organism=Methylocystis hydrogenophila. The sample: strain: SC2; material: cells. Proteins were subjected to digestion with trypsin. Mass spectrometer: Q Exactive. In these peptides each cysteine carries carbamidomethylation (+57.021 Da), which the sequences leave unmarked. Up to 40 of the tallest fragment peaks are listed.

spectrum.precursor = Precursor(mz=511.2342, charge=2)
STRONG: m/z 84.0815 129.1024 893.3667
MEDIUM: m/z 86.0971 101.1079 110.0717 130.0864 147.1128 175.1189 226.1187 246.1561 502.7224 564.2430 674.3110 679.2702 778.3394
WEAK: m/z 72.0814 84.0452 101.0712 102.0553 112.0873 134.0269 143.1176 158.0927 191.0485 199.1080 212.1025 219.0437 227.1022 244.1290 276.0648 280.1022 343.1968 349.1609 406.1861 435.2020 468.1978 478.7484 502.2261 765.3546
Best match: KDVDEMER, confident, 99%
Modified residues: none; Elemental formula: C40H68N12O17S; Theoretical neutral mass: 1020.4546 Da; Mass error: -0.7 ppm; Share of listed intensity explained: 59%; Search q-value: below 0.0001; Residues the ladder does not order: M6-E7
Assignments:
72.0814 immonium V
84.0452 immonium E-H2O
84.0815 immonium K-NH3
101.1079 a1
102.0553 immonium E
112.0873 immonium R-NH3
158.0927 y1-NH3
175.1189 y1
226.1187 b2-H2O
227.1022 b2-NH3
244.1290 b2
343.1968 b3
435.2020 y3
502.2261 precursor-H2O++
502.7224 precursor-NH3++
564.2430 y4
679.2702 y5
778.3394 y6
893.3667 y7